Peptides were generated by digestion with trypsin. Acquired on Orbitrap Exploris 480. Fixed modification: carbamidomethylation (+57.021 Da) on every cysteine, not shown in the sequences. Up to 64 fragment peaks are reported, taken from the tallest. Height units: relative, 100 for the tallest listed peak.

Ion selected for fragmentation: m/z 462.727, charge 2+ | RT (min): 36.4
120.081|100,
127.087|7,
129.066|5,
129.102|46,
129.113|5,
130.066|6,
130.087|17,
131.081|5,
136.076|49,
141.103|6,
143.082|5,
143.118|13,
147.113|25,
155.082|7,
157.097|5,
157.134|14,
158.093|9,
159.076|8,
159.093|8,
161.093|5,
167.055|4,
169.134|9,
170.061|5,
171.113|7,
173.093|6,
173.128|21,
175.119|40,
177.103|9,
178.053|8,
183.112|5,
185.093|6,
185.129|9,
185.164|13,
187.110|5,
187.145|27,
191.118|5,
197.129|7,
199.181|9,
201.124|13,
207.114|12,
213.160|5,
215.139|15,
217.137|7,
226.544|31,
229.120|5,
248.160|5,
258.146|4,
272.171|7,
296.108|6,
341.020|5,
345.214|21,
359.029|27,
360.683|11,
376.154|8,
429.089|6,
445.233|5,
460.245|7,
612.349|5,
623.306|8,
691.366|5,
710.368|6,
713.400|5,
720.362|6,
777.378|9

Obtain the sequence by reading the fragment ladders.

The precursor at m/z 462.727 with charge 2+ has a neutral mass of 923.439 Da.

y series, read from the C-terminus, starting from water plus a proton (19.018):
y1 147.113: +128.095 = K
y2 248.160: +101.047 = T
y3 345.214: +97.054 = P
y4 460.245: +115.031 = D
y5 623.306: +163.061 = Y
y6 720.362: +97.056 = P
y7 777.378: +57.016 = G
The whole peptide (MH+) lies 147.07 above the last y ion, matching F

matched_peptide = FGPYDPTK; calculated_mass = 923.439 Da.

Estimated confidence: near certain
Explained peaks: {"147.11": "y1 +K", "248.16": "y2 +T", "345.21": "y3 +P", "460.25": "y4 +D", "623.31": "y5 +Y", "720.36": "y6 +P", "360.68": "y6++", "777.38": "y7 +G", "129.10": "y1-H2O", "130.09": "y1-NH3", "177.10": "a2", "376.15": "internal PYD", "120.08": "F immonium", "136.08": "Y immonium"}